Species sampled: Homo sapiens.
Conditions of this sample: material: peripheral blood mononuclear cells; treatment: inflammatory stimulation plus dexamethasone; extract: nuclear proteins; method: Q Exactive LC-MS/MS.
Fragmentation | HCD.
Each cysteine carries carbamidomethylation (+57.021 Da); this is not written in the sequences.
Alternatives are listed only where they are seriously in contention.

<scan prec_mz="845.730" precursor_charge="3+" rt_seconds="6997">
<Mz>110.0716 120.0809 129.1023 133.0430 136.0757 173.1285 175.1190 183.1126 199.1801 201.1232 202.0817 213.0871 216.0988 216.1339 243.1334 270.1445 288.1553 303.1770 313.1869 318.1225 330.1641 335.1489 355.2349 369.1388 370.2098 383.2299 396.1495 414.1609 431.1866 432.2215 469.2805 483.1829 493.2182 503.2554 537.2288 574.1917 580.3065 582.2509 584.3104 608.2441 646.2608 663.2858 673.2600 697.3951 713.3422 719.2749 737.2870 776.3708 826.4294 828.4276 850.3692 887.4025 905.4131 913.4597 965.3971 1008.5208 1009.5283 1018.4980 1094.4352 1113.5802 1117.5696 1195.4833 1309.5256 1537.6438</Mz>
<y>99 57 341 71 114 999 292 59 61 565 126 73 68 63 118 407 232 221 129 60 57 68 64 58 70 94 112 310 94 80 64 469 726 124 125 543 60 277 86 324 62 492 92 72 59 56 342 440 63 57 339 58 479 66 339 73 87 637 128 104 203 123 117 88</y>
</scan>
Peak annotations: y1 at 175.1190; y2 at 335.1489; y4 at 493.2182; y5 at 608.2441; y6 at 737.2870; y7 at 850.3692; y8 at 965.3971; y9 at 1094.4352; y10 at 1195.4833; y11 at 1309.5256; y13 at 1537.6438; b2 at 201.1232; b3 at 288.1553; b11 at 1113.5802; y2-NH3 at 318.1225; y6-H2O at 719.2749; y11-H2O++ at 646.2608; b2-H2O at 183.1126; b3-H2O at 270.1445; b4-H2O at 383.2299; a2 at 173.1285; int(NT) at 216.0988; int(SK) at 216.1339; int(IE) at 243.1334; int(PSK) at 313.1869; int(SIE) at 330.1641; int(GPSK) at 370.2098; C(cam) immonium at 133.0430
Candidates:
* SLSIEGPSKVDINTEDLEDGTCR: strong, 90%
PTMs: only the fixed ones
Calculated mass: 2534.1806 Da
Intensity explained: 49%
Cleavages seen: 14 of 22
Protein: Filamin-A (FLNA, P21333)
Species: Homo sapiens
Measured neutral mass: 2534.168 Da
Order not shown by the fragments: S1-L2, I4-V10, G20-T21